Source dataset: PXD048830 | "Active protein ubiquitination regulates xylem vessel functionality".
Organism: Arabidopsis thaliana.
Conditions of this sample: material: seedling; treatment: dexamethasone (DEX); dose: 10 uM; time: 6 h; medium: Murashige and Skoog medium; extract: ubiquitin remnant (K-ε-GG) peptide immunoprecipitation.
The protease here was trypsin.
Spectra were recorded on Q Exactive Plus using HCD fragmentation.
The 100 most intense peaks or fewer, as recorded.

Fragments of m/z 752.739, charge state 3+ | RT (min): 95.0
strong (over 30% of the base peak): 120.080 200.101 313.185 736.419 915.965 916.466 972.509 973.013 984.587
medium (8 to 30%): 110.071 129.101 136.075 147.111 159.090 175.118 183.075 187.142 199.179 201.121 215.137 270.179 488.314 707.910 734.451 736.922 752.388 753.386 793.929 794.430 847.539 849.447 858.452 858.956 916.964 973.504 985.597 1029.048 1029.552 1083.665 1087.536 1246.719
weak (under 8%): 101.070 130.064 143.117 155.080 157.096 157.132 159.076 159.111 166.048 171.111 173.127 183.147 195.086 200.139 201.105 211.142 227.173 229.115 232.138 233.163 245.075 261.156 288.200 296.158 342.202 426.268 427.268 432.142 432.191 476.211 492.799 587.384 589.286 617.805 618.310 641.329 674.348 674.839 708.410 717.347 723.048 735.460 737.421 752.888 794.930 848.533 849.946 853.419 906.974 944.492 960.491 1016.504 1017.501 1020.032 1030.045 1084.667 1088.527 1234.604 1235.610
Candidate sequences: {"AQLLDEDGPAYVHLFVSILR": "almost certain"}
Formula: C104H162N26O30
Monoisotopic mass: 2255.1950 Da
Explained intensity: 75%
Bonds covered: 16 of 19
Precursor neutral mass: 2255.195 Da
Labelled peaks:
* 101.070 = immonium Q
* 110.071 = immonium H
* 120.080 = immonium F
* 136.075 = immonium Y
* 155.080 = int(GP)
* 173.127 = int(SI-CO)
* 175.118 = y1
* 183.075 = b2-NH3
* 199.179 = int(LL-CO)
* 200.101 = b2
* 201.105 = b2 isotope
* 201.121 = int(SI)
* 227.173 = int(LL)
* 229.115 = int(LD)
* 233.163 = int(LF-CO)
* 245.075 = int(DE)
* 261.156 = int(LF)
* 288.200 = y2
* 296.158 = b3-NH3
* 313.185 = b3
* 342.202 = int(LLD)
* 426.268 = b4
* 488.314 = y4
* 492.799 = y8(2+)
* 587.384 = y5
* 707.910 = y12(2+)
* 708.410 = y12(2+) isotope
* 734.451 = y6
* 735.460 = y6 isotope
* 736.419 = y13(2+)
* 736.922 = y13(2+) isotope
* 737.421 = y13(2+) 2nd isotope
* 793.929 = y14(2+)
* 794.430 = y14(2+) isotope
* 794.930 = y14(2+) 2nd isotope
* 847.539 = y7
* 849.447 = y15-H2O(2+)
* 849.946 = y15-H2O(2+) isotope
* 858.452 = y15(2+)
* 858.956 = y15(2+) isotope
* 915.965 = y16(2+)
* 916.466 = y16(2+) isotope
* 916.964 = y16(2+) 2nd isotope
* 972.509 = y17(2+)
* 973.013 = y17(2+) isotope
* 984.587 = y8
* 985.597 = y8 isotope
* 1020.032 = y18-H2O(2+)
* 1029.048 = y18(2+)
* 1029.552 = y18(2+) isotope
* 1030.045 = y18(2+) 2nd isotope
* 1083.665 = y9
* 1084.667 = y9 isotope
* 1246.719 = y10